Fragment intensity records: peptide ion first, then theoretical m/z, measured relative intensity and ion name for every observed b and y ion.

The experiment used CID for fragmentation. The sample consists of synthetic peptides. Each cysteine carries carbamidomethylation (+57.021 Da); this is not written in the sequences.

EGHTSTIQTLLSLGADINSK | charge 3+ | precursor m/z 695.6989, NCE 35
213.093 1 b4(2+)
231.140 1 y4(2+)
234.145 3 y2
324.130 1 b3
324.172 1 y6(2+)
348.188 12 y3
363.674 1 b7(2+)
409.224 1 y8(2+)
425.178 1 b4
427.704 1 b8(2+)
452.740 2 y9(2+)
461.272 10 y4
478.228 2 b9(2+)
509.282 4 y10(2+)
512.210 2 b5
534.770 15 b10(2+)
565.824 1 y11(2+)
576.299 22 y5
591.312 31 b11(2+)
613.258 2 b6
634.828 21 b12(2+)
647.336 32 y6
680.378 3 y13(2+)
704.357 100 y7
719.880 32 b14(2+)
726.342 1 b7
736.920 1 y14(2+)
755.399 27 b15(2+)
817.441 15 y8
830.959 1 y16(2+)
854.400 2 b8
869.455 29 b17(2+)
881.483 1 y17(2+)
904.473 20 y9
955.448 2 b9
969.992 9 b19(2+)
978.523 1 y19(2+)
1017.557 8 y10
1068.532 3 b10
1130.642 1 y11
1181.616 1 b11
1231.689 1 y12
1268.648 1 b12
1381.732 1 b13
1438.754 1 b14
1509.791 1 b15
1624.818 1 b16

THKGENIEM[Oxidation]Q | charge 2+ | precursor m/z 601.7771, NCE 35
239.114 40 b2
277.140 7 b5(2+)
294.112 51 y2
334.162 1 b6(2+)
367.209 16 b3
423.154 22 y3
424.230 6 b4
455.225 7 b8(2+)
482.724 5 y8(2+)
528.743 100 b9(2+)
536.238 19 y4
551.253 35 y9(2+)
553.273 37 b5
650.281 21 y5
667.316 18 b6
779.324 4 y6
780.400 78 b7
836.345 27 y7
909.442 82 b8
964.440 69 y8
1056.478 47 b9

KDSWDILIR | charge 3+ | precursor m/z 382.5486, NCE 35
144.605 1 y2(2+)
166.084 2 b3(2+)
175.119 5 y1
201.147 15 y3(2+)
244.129 1 b2
257.689 20 y4(2+)
259.124 4 b4(2+)
288.203 41 y2
315.203 7 y5(2+)
316.637 13 b5(2+)
331.161 7 b3
373.179 47 b6(2+)
401.287 100 y3
408.242 3 y6(2+)
429.721 42 b7(2+)
451.758 2 y7(2+)
486.263 5 b8(2+)
509.272 3 y8(2+)
514.371 13 y4
517.241 5 b4
629.398 2 y5
632.267 50 b5
745.352 17 b6
815.477 1 y6
858.436 1 b7

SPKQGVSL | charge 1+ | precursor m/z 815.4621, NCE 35
313.187 3 b3
318.202 1 y3
375.224 1 y4
441.246 9 b4
498.267 3 b5
503.282 9 y5
597.336 49 b6
631.377 100 y6
684.367 25 b7
728.430 3 y7

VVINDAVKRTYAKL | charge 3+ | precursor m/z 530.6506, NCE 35
166.121 1 y3(2+)
199.144 4 b2
260.197 1 y2
298.176 1 y5(2+)
312.228 1 b3
331.234 1 y3
376.227 1 y6(2+)
420.253 1 b8(2+)
426.271 1 b4
440.274 1 y7(2+)
489.808 2 y8(2+)
494.297 1 y4
525.327 1 y9(2+)
541.298 1 b5
548.827 1 b10(2+)
582.840 2 y10(2+)
595.345 1 y5
612.335 1 b6
639.862 8 y11(2+)
665.878 1 b12(2+)
696.404 100 y12(2+)
711.404 1 b7
729.925 10 b13(2+)
745.938 10 y13(2+)
751.446 1 y6
839.499 1 b8
879.541 1 y7
978.609 1 y8
1049.647 1 y9
1096.647 1 b10
1164.674 1 y10

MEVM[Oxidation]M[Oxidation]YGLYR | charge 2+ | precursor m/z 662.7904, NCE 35
261.090 20 b2
336.179 1 y5(2+)
338.182 22 y2
360.159 10 b3
409.697 2 y6(2+)
451.266 11 y3
483.215 8 y7(2+)
507.194 9 b4
508.288 33 y4
532.749 100 y8(2+)
597.270 5 y9(2+)
654.230 32 b5
671.351 20 y5
817.293 10 b6
818.387 26 y6
874.314 4 b7
965.422 50 y7
987.398 12 b8
1064.490 39 y8
1150.462 11 b9
1193.533 3 y9

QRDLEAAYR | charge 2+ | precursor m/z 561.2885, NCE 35
175.119 18 y1
257.143 1 b4(2+)
285.167 14 b2
305.153 1 y5(2+)
338.182 11 y2
357.182 3 b6(2+)
392.701 7 b7(2+)
400.194 28 b3
409.219 15 y3
419.209 2 y7(2+)
474.233 3 b8(2+)
480.257 100 y4
497.259 8 y8(2+)
513.278 10 b4
609.299 22 y5
642.321 53 b5
713.358 13 b6
722.383 53 y6
784.395 39 b7
837.410 64 y7
947.458 40 b8
993.511 7 y8

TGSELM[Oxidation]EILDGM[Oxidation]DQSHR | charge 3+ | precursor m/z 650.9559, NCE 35
200.109 1 y3(2+)
246.108 4 b3
264.138 2 y4(2+)
312.178 8 y2
321.651 2 y5(2+)
375.151 5 b4
395.169 7 y6(2+)
399.210 6 y3
423.680 21 y7(2+)
481.193 14 y8(2+)
488.235 9 b5
527.268 9 y4
537.735 30 y9(2+)
594.277 30 y10(2+)
635.271 16 b6
642.295 79 y5
658.799 5 y11(2+)
732.316 67 y12(2+)
764.313 4 b7
788.858 86 y13(2+)
789.331 86 y6
846.352 22 y7
853.380 54 y14(2+)
877.397 9 b8
888.874 10 b16(2+)
896.896 100 y15(2+)
925.406 28 y16(2+)
961.379 9 y8
990.481 3 b9
1074.463 7 y9
1105.508 4 b10
1162.530 1 b11
1187.547 1 y10
1316.590 1 y11
1424.592 1 b13
1639.683 1 b15